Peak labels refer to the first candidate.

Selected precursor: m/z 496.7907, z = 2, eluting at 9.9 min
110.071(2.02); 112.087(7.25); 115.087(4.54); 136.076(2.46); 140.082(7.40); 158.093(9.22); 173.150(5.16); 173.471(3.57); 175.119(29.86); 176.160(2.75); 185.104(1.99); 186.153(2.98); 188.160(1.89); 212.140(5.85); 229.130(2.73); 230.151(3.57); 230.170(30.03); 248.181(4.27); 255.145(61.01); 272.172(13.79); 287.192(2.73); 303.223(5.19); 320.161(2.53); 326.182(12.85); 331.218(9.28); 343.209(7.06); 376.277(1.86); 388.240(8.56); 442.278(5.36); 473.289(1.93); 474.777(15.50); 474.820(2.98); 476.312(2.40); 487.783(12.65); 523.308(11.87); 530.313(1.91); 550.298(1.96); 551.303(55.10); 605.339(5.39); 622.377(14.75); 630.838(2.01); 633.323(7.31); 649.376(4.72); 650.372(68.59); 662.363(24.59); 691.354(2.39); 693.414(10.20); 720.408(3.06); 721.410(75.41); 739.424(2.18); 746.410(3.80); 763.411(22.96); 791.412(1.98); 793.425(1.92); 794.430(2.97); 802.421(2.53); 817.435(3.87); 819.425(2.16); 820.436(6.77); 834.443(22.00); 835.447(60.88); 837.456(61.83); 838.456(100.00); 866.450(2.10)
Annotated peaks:
y1: 175.119
y2: 272.172
y3: 343.209
y4: 442.278
y5: 605.339
y6: 662.363
b1: 331.218
b2: 388.240
b3: 551.303
b4: 650.372
b5: 721.410
y1-NH3: 158.093
y2-NH3: 255.145
y3-NH3: 326.182
a1: 303.223
a3: 523.308
a4: 622.377
a5: 693.414
precursor-H2O^2+: 487.783
internal GYV: 320.161
R-NH3 immonium: 112.087
Y immonium: 136.076
cleaved tag: 230.170
Putative IDs:
1. [+229.1629]-TGYVAPR [99%]
Modifications: a TMT 6/10/11-plex tag on the N-terminus
Molecular formula: C42[13C]4H74N11[15N]O12
Calculated monoisotopic mass: 991.5654 Da
Bonds covered: 6 of 6
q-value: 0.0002
From protein: Translocation protein SEC62 (CTHT_0038490, G0S8L3)
Organism: Chaetomium thermophilum
Precursor neutral mass: 991.567 Da
Residues the ladder does not order: none

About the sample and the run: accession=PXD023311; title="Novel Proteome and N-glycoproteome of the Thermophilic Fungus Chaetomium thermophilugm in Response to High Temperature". Sample from Thermochaetoides thermophila. Sample details: strain: CGMCC 3.17990; material: mycelium; medium: CCM medium; time: 3 days growth; temperature: 30, 50 and 55 °C mixed in one TMT set; fraction: 15. Digested with trypsin. MS2 spectra: HCD, acquired on Q Exactive Plus.